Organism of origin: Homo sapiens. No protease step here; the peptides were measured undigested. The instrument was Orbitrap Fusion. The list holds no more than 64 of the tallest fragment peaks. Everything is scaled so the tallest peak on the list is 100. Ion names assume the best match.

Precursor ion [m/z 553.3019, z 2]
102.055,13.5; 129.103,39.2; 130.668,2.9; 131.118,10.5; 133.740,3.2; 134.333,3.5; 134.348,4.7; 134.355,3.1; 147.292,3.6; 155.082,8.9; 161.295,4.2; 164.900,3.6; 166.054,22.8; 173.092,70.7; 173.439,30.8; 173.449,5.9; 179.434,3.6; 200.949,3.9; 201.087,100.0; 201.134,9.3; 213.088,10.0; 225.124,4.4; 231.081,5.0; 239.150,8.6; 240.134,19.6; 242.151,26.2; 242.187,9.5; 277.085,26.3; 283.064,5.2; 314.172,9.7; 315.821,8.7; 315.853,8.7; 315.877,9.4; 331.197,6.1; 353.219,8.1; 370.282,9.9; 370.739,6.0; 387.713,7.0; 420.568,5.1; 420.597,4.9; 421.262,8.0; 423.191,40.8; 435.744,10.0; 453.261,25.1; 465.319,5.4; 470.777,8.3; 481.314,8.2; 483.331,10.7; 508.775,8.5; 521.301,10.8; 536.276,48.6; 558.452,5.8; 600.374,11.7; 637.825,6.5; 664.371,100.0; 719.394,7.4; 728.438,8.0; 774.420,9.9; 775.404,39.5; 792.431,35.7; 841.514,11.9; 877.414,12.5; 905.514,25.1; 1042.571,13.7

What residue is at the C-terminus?
The residue is methionine (M).

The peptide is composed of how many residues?
Its length is 9 residues.

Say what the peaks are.
166.054: y1 | 423.191: y3 | 536.276: y4 | 664.371: y5 | 792.431: y6 | 905.514: y7 | 453.261: y7 2+ | 201.087: b2 | 314.172: b3 | 470.777: b8 2+ | 277.085: y2-H2O | 600.374: y5-CH4SO | 774.420: y6-H2O | 775.404: y6-NH3 | 387.713: y6-H2O 2+ | 841.514: y7-CH4SO | 421.262: y7-CH4SO 2+ | 508.775: y8-H2O 2+ | 173.092: a2 | 521.301: precursor-CH4SO 2+ | 242.151: int. LQ | 242.187: int. KL | 370.282: int. KLK | 483.331: int. LQKL | 102.055: imm(E)

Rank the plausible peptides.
{"AELQKLKEM[Oxidation]": "99%"}